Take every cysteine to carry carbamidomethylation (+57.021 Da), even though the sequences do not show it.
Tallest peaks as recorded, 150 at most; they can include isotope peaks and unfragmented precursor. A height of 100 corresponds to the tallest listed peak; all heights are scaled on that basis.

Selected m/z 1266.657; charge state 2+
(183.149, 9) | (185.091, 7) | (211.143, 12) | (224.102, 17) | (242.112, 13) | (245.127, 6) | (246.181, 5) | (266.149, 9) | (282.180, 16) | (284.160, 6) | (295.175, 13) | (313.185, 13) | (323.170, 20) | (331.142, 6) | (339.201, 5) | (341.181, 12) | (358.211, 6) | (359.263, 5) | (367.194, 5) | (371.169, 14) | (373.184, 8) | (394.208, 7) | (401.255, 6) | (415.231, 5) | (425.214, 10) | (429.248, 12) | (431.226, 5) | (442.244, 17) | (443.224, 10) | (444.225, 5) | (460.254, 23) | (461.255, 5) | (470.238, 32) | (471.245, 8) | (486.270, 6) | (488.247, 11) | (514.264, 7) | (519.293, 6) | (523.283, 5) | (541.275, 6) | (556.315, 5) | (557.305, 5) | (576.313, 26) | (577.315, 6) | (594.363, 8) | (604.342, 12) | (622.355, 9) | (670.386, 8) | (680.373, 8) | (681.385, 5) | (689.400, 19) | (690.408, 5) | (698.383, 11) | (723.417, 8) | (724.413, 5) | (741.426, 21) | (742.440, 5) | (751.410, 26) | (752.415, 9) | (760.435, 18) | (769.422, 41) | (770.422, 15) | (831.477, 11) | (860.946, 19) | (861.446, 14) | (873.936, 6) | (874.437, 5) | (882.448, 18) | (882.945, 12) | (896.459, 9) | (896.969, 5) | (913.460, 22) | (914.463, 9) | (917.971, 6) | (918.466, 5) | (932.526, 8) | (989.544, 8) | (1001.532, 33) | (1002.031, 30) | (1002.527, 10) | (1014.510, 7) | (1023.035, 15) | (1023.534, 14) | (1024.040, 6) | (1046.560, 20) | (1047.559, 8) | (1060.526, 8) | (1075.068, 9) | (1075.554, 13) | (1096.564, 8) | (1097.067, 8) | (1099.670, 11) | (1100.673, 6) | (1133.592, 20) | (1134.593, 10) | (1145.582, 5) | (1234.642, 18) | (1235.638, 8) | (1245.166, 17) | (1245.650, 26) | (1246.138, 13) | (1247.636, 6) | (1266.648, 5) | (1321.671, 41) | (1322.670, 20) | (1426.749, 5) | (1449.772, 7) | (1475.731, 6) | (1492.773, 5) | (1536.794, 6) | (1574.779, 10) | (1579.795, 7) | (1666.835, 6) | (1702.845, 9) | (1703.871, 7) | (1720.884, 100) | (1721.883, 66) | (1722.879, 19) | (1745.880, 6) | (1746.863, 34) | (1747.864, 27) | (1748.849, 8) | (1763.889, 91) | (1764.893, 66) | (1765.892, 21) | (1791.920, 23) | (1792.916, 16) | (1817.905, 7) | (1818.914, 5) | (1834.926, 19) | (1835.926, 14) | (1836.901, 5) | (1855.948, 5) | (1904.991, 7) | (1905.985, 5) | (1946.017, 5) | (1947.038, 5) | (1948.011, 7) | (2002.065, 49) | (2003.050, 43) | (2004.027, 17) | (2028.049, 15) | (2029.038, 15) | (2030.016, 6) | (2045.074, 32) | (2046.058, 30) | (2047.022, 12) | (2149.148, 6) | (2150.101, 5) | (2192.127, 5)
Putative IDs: {"GPSVFPLAPSSK(carb)STSGGTAALGCLVK": "90%"}
Molecular formula: C110H182N30O36S
Monoisotopic mass: 2531.3054 Da
Explained intensity: 56%
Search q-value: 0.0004
Stretches of unproven order: G1-S3, V25-K26
What each peak is:
mz,ion
183.15,int(PL-CO)
185.09,int(PS)
211.14,int(PL)
224.10,b3-H2O
242.11,b3
245.13,int(FP)
246.18,y2
266.15,int(PSV-H2O)
282.18,int(PLA)
284.16,int(PSV)
313.19,a4
323.17,b4-H2O
331.14,int(LGC)
341.18,b4
358.21,int(FPL)
359.26,y3
429.25,int(FPLA)
431.23,int(PSVF)
443.22,int(PSSK(carb))
444.23,int(LGCL)
460.25,a5
461.26,a5 M+1
470.24,b5-H2O
471.25,b5-H2O M+1
488.25,b5
519.29,y4
576.31,y5
577.32,y5 M+1
670.39,a7
680.37,b7-H2O
689.40,y6
690.41,y6 M+1
698.38,b7
741.43,a8
751.41,b8-H2O
752.42,b8-H2O M+1
760.44,y7
769.42,b8
770.42,b8 M+1
831.48,y8
873.94,y18-NH3++
874.44,y18-NH3++ M+1
882.45,y18++
882.95,y18++ M+1
913.46,b20-H2O++
917.97,y19++
918.47,y19++ M+1
932.53,y9
989.54,y10
1023.04,y21++
1023.53,y21++ M+1
1024.04,y21++ M+2
1046.56,y11
1047.56,y11 M+1
1096.56,y22++
1097.07,y22++ M+1
1133.59,y12
1134.59,y12 M+1
1234.64,y13
1235.64,y13 M+1
1266.65,prec++
1321.67,y14
1322.67,y14 M+1
1492.77,y15
1579.80,y16
1666.84,y17
1745.88,y18-H2O
1746.86,y18-NH3
1747.86,y18-NH3 M+1
1763.89,y18
1764.89,y18 M+1
1765.89,y18 M+2
1817.91,y19-NH3
1818.91,y19-NH3 M+1
1834.93,y19
1835.93,y19 M+1
1948.01,y20
2028.05,y21-NH3
2029.04,y21-NH3 M+1
2045.07,y21
2192.13,y22

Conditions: The specimen is from Homo sapiens. Experimental condition: material: saliva. Digestion enzyme: trypsin. MS instrument: Q Exactive | fragmentation: HCD.